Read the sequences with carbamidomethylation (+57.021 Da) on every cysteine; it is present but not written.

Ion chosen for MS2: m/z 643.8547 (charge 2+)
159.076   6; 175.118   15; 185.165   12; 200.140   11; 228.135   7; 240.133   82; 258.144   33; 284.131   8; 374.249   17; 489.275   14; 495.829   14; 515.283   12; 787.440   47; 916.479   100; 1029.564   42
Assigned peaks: {"175.118": "y1 +R", "374.249": "y3 +KA", "489.275": "y4 +D", "787.440": "y7 +ANL", "916.479": "y8 +E", "1029.564": "y9 +I", "515.283": "y9²⁺", "159.076": "b2 +GT", "258.144": "b3 +V", "240.133": "b3-H2O", "200.140": "int KA", "228.135": "int NL"}
Likeliest peptide: GTVIEANLDKAR
Confidence: 0.99
Lower-ranked matches: none
Modifications: none | Molecular formula: C54H95N17O19 | Precursor mass error: -3.2 ppm | Bonds covered: 7 of 11 | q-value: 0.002 | Neutral mass: 1285.695 Da | Stretches of unproven order: G1-T2, A6-L8, K10-A11

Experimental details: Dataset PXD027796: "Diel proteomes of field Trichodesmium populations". Sample details: organism: Trichodesmium; material: colonies of mixed morphology; setting: open ocean surface, subtropical Atlantic; extract: SDS protein extract, tryptic digest. Protein digestion was performed with trypsin. The peptides were measured on Q Exactive HF.